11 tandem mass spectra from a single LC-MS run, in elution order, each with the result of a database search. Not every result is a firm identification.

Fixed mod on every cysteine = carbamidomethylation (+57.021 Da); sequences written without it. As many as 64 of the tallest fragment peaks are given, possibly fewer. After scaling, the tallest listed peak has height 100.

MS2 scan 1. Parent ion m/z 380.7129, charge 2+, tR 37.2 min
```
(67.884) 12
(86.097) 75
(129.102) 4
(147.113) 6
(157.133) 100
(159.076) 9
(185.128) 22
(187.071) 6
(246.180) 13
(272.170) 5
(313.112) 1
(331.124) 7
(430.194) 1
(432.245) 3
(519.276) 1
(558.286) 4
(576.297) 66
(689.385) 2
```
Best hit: ALGSGEVK
Reliability: 99%
Alternatives: none
Modifications: none; Theoretical neutral mass: 759.4127 Da; Species: Pseudomonas putida; Measured neutral mass: 759.411 Da
Fragment ions:
a2 157.133
Imm-L/I 86.097
y6 576.297
b2 185.128
y2 246.180
internal GE-28 159.076
internal GSGE 331.124
y1 147.113
internal GE 187.071
y1-18 129.102
y6-18 558.286
y4 432.245
y7 689.385
y5 519.276

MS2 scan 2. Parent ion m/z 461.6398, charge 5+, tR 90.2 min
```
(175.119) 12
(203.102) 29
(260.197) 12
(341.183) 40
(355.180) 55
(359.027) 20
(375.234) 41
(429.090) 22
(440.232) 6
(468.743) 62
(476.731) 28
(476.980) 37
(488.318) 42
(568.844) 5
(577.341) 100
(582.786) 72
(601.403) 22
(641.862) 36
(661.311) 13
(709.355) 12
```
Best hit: RVVCGHIGGMSEHKGYYLLK
Reliability: 60%
Alternatives: anything else (confidence 40%)
Measured neutral mass: 2303.163 Da
Fragment ions:
b9(2+) 468.743
b6(2+) 355.180
b6 709.355
y2 260.197
b8(2+) 440.232

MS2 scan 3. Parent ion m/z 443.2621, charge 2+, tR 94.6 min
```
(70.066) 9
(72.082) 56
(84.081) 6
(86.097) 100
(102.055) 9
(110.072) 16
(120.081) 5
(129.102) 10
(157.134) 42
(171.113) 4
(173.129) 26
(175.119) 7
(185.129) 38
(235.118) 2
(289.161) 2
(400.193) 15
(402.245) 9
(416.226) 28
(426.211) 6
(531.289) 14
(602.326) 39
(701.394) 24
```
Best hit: ALVAELGGR
Reliability: 75%
Alternatives: AIVAELGGR (confidence 25%)
I/L variants: identical fragment masses.
Measured neutral mass: 884.510 Da
Fragment ions (top candidate):
Imm-L/I 86.097
Imm-V 72.082
a2 157.134
y6 602.326
b2 185.129
y7 701.394
y5 531.289
Imm-E 102.055
y4 402.245
y1 175.119
internal VA 171.113
y3 289.161

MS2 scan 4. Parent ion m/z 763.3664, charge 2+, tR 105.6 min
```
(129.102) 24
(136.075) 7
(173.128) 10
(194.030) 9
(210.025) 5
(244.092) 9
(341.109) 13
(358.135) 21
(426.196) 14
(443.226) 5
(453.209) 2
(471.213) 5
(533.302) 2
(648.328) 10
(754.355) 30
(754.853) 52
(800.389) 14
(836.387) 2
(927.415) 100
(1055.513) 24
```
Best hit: QDNIKPEEYFSR
Reliability: 90%
Alternatives: none
Modifications: none; Theoretical neutral mass: 1524.7209 Da; Species: Pseudomonas putida; Measured neutral mass: 1524.718 Da
Fragment ions:
y7 927.415
prec-17(2+) 754.853
prec-18(2+) 754.355
y8 1055.513
b3 358.135
b3-17 341.109
b2 244.092
Imm-Y 136.075
a4 443.226
b4 471.213
b4-18 453.209

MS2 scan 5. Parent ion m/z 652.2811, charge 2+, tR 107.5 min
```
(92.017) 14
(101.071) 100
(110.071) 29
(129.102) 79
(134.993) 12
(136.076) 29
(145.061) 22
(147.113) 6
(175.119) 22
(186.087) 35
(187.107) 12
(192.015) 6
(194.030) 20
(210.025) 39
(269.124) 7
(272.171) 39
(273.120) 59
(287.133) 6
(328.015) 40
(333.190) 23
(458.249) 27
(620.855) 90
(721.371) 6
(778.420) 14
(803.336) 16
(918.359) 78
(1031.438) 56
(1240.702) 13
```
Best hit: SGQLDDDDWPR
Reliability: 99%
Alternatives: none
Modifications: none; Theoretical neutral mass: 1302.5477 Da; Species: Pseudomonas putida; Measured neutral mass: 1302.548 Da
Fragment ions:
Imm-Q 101.071
y7 918.359
b3 273.120
y8 1031.438
y2 272.171
y3 458.249
y1 175.119
b2 145.061
y6 803.336

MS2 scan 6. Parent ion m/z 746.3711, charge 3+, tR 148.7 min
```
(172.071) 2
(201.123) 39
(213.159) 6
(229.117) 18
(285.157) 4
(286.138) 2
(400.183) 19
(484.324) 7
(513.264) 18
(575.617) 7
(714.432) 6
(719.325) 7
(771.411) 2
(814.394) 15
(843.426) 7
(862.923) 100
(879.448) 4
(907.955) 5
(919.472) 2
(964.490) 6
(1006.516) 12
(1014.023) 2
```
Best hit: DLGNLPPNLCHPSYLAEQAK
Reliability: 65%
Alternatives: DLGNLPPNICHPSYLAEQAK (confidence 25%)
I/L variants: identical fragment masses.
Measured neutral mass: 2236.091 Da
Fragment ions (top candidate):
y15(2+) 862.923
a2 201.123
b4 400.183
b2 229.117
b5 513.264
y14(2+) 814.394
y9 1006.516
internal PPNLCH 719.325
internal LGN 285.157
b3 286.138
internal GN 172.071
y16(2+) 919.472

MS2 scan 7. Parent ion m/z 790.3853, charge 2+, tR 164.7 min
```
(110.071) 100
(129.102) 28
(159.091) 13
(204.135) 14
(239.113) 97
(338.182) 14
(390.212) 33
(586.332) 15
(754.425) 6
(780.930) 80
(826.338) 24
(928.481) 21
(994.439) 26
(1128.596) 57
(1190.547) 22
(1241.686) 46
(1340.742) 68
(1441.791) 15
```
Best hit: [Gln->pyro-Glu]-QRDDAAWPAPVWGK
Reliability: 90%
Alternatives: none
Modifications: cyclisation to pyroglutamate on the N-terminus; Theoretical neutral mass: 1578.7579 Da; Species: Pseudomonas putida; Measured neutral mass: 1578.756 Da
Fragment ions:
y3 390.212
y1-18 129.102
b9 994.439
b7 826.338
b11 1190.547
y5 586.332
y2 204.135
Imm-W 159.091
y7 754.425
Likely interfering peptide: HTVISLTYIYGVGR, charge 2, m/z 789.94; its peaks: b2 239.113, b3 338.182, y8 928.481, y10 1128.596, y11 1241.686

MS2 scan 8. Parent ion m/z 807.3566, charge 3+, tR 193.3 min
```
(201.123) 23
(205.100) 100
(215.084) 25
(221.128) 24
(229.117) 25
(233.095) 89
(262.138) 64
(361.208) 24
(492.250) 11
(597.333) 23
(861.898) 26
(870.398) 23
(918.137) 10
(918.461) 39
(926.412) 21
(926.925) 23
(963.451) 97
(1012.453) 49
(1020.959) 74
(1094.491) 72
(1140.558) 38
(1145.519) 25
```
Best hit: MTFDWQENDIKMNQFMVDK
Reliability: 90%
Alternatives: none
Modifications: none; Theoretical neutral mass: 2419.0647 Da; Species: Pseudomonas putida; Measured neutral mass: 2419.048 Da
Fragment ions:
a2 205.100
y15(2+) 963.451
b2 233.095
y16(2+) 1020.959
y17(2+) 1094.491
y2 262.138
y8 1012.453
y9 1140.558
y14-17(2+) 861.898
b2-18 215.084
internal DI 229.117
y3 361.208
internal DI-28 201.123
y14(2+) 870.398
y4 492.250

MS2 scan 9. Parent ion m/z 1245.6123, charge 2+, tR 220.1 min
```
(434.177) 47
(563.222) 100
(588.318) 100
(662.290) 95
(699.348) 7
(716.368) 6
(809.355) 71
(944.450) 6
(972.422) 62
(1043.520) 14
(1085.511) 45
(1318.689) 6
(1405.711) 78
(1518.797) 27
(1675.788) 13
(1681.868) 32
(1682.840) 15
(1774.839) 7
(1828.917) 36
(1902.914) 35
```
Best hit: [Gln->pyro-Glu]-QGGAHEVFYISGGFLEVQPNMVK
Reliability: 90%
Alternatives: none
Modifications: cyclisation to pyroglutamate on the N-terminus; Theoretical neutral mass: 2489.2049 Da; Species: Pseudomonas putida; Measured neutral mass: 2489.210 Da
Fragment ions:
y5 588.318
b6 563.222
b7 662.290
y13 1405.711
b8 809.355
b9 972.422
b5 434.177
b10 1085.511
y16 1828.917
b18 1902.914
y15 1681.868
y14 1518.797
b16 1675.788
y6-17 699.348
b17 1774.839
y12 1318.689
y6 716.368

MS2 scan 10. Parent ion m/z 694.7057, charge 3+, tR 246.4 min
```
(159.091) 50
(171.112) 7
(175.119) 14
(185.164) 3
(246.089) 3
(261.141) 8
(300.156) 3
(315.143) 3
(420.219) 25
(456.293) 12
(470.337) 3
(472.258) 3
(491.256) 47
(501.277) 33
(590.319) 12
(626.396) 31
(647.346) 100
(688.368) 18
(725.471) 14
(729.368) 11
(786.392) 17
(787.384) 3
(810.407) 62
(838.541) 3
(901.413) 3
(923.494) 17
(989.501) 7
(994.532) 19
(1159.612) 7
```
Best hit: VAEFLQPFGVALYGVASSAR
Reliability: 99%
Alternatives: none
Modifications: none; Theoretical neutral mass: 2081.0946 Da; Species: Pseudomonas putida; Measured neutral mass: 2081.095 Da
Fragment ions:
y7 647.346
y8 810.407
y5 491.256
y4 420.219
y10 994.532
b6 688.368
y9 923.494
y1 175.119
y6 590.319
b11 1159.612
b2 171.112
b9 989.501
b3 300.156

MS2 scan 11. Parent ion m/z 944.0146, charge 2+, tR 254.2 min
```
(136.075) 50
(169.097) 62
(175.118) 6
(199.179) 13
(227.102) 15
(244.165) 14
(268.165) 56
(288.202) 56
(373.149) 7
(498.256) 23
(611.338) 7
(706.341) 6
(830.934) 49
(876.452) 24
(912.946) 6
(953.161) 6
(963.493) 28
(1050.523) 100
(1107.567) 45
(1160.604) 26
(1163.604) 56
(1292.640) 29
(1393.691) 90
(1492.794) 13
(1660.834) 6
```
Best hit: LLPAVTELSSGLAELSMR
Reliability: 99%
Alternatives: none
Modifications: none; Theoretical neutral mass: 1886.0183 Da; Species: Pseudomonas putida; Measured neutral mass: 1886.015 Da
Fragment ions:
y10 1050.523
y13 1393.691
internal PA 169.097
internal PAV 268.165
y11 1163.604
y16(2+) 830.934
y12 1292.640
y9 963.493
y8 876.452
internal PAVTE 498.256
y14 1492.794
a2 199.179
internal PAVTEL 611.338
y1 175.118
y16 1660.834
y6 706.341

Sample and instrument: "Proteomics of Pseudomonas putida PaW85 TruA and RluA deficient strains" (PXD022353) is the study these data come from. Organism of origin: Pseudomonas putida KT2440. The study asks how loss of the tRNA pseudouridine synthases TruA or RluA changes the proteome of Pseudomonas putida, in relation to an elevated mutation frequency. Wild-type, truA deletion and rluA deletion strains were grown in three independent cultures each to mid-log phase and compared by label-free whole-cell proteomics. Conditions of this sample: strain: PaW85 (KT2440 isogenic); material: whole cells; genotype: wild type; medium: M9 glucose + casamino acids; time: mid-log phase. Proteolysis: trypsin. Spectrometer: LTQ Orbitrap XL.